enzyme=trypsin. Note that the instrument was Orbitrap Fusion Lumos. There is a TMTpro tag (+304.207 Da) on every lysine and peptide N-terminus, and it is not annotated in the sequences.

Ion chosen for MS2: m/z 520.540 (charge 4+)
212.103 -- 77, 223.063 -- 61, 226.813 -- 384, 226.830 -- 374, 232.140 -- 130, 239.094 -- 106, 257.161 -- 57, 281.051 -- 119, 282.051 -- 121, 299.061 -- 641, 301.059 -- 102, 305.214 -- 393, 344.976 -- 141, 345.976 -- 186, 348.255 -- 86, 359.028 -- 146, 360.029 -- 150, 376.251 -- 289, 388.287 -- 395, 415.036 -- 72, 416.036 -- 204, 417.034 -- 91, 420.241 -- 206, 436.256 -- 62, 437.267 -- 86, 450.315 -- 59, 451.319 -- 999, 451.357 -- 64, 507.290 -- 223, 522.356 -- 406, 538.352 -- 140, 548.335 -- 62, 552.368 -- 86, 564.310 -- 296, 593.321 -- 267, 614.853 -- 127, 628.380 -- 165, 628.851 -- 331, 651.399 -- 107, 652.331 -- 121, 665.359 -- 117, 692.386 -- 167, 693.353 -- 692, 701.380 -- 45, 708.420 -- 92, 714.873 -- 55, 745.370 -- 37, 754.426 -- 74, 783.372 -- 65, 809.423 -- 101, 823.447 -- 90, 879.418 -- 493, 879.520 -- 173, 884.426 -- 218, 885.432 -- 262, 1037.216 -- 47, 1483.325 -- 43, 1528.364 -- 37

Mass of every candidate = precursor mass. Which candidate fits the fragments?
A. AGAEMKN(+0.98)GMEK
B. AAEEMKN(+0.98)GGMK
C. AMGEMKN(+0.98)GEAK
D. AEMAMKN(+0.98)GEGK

AMGEMKN(+0.98)GEAK, listed as C.

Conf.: confident
Fragment ions: 451.319 -> y1, 522.356 -> y2, 651.399 -> y3, 708.420 -> y4, 823.447 -> y5, 628.380 -> y6 2+, 376.251 -> b1, 507.290 -> b2, 564.310 -> b3, 693.353 -> b4, 628.851 -> b6 2+, 714.873 -> b8 2+, 348.255 -> a1, 665.359 -> a4, 305.214 -> tag ion